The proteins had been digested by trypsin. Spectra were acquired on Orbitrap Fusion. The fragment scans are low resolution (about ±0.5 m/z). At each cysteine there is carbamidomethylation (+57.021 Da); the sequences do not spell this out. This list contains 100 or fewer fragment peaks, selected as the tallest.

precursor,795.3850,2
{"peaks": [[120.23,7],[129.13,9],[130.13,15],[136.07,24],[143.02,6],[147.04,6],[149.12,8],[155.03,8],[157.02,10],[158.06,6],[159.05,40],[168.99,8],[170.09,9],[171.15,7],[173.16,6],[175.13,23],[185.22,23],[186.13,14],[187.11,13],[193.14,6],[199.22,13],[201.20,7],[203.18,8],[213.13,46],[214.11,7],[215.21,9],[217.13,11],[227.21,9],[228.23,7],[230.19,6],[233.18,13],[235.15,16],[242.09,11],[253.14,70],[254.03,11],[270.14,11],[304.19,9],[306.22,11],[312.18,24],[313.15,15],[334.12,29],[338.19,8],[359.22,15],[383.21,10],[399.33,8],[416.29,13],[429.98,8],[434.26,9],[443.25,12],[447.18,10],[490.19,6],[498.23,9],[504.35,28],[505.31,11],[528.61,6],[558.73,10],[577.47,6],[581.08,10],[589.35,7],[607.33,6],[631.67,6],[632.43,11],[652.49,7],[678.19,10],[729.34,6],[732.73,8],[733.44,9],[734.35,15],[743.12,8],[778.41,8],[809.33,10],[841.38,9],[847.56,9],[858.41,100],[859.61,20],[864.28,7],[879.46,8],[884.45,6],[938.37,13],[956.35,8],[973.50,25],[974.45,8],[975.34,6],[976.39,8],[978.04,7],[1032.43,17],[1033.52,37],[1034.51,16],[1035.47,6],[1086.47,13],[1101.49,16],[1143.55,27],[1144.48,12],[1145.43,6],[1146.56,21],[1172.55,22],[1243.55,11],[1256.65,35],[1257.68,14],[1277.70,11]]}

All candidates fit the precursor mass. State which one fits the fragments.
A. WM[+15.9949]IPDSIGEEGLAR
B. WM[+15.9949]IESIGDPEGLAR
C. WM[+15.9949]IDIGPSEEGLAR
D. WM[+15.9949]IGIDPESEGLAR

Option D. b and y ions with a match: 8 for A, 7 for B, 10 for C and 14 for D.

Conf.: near certain
Marked peaks:
y1-H2O 157.02
y1 175.13
a2 306.22
b2 334.12
y3 359.22
y4 416.29
b3 447.18
b4 504.35
b4 iso1 505.31
a5 589.35
y6 632.43
y8-NH3 841.38
y8 858.41
y9 973.50
y9 iso1 974.45
y10 1086.47
y11 1143.55
y11 iso1 1144.48
a10 1146.56
y12 1256.65
y12 iso1 1257.68